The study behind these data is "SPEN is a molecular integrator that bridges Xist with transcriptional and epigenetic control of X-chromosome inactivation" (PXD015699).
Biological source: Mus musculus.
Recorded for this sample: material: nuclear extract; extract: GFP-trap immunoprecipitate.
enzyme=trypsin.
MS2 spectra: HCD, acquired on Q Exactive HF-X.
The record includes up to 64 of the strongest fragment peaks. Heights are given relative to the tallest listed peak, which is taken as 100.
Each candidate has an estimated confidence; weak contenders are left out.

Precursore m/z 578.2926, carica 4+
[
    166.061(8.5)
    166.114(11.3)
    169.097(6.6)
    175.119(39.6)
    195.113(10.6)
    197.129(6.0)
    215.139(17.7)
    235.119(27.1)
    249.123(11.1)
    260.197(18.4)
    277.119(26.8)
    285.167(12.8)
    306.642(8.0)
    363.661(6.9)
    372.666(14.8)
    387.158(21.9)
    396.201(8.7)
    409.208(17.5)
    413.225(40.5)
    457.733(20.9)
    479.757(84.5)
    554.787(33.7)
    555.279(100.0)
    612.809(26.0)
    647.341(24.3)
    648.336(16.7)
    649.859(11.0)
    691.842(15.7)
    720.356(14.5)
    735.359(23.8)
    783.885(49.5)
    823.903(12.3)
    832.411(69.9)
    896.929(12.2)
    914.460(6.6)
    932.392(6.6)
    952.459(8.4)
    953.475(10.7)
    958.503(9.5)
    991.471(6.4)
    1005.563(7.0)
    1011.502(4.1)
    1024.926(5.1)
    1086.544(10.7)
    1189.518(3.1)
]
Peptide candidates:
1) KFEIEPPSSAHEPGGSLSERR | 0.99
Modified residues: none | Formula: C99H156N30O34 | Bonds covered: 10 of 20 | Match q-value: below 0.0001 | Taxon: Mus musculus | Observed mass: 2309.141 Da | Order not fixed by the main ion series: K1-E3, S9-A10, H11-E12, P13-E19
Peak assignments: 555.28 y16^3, 479.76 y9^2, 832.41 y16^2, 783.89 y15^2, 175.12 y1, 277.12 FE internal, 612.81 y11^2, 647.34 b5, 735.36 y14^2, 691.84 y13^2, 823.90 y16-NH3^2, 896.93 y17^2, 166.11 y2^2, 249.12 FE-CO internal, 1086.54 b10, 953.48 y18^2, 195.11 PP internal, 958.50 y9